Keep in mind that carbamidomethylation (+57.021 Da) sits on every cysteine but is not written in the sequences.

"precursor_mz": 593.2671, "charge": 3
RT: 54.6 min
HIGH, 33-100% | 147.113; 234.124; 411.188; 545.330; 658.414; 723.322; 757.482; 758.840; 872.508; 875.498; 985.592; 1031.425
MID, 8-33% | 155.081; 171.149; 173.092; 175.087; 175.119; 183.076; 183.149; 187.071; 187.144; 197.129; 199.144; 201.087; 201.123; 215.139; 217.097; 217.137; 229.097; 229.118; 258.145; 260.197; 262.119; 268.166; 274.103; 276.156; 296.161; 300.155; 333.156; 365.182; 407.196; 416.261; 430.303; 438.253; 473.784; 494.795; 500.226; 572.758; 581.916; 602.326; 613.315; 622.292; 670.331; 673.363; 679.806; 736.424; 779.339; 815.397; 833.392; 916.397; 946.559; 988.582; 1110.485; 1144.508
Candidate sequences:
1. NFASDVLDHWADMEK (99%)
Calculated monoisotopic mass: 1776.7777 Da | Precursor error: +1.0 ppm | Matched intensity: 32% | Bond coverage: 11 of 14 | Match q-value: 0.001 | Precursor neutral mass: 1776.779 Da
Identified fragments:
y(1)	147.113
a(2)	234.124
y(2)-H2O	258.145
b(2)	262.119
internal ASD	274.103
y(2)	276.156
b(3)	333.156
y(3)	407.196
b(9)++	500.226
y(9)++	572.758
y(10)++	622.292
y(11)++	679.806
y(12)++	723.322
y(13)++	758.840
y(6)	779.339
y(7)	916.397
y(8)	1031.425
y(9)	1144.508

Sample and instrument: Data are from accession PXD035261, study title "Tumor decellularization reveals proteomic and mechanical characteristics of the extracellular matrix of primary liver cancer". The sample was prepared from Homo sapiens. Digestion enzyme: trypsin. Run on Orbitrap Fusion Lumos, fragmented with HCD.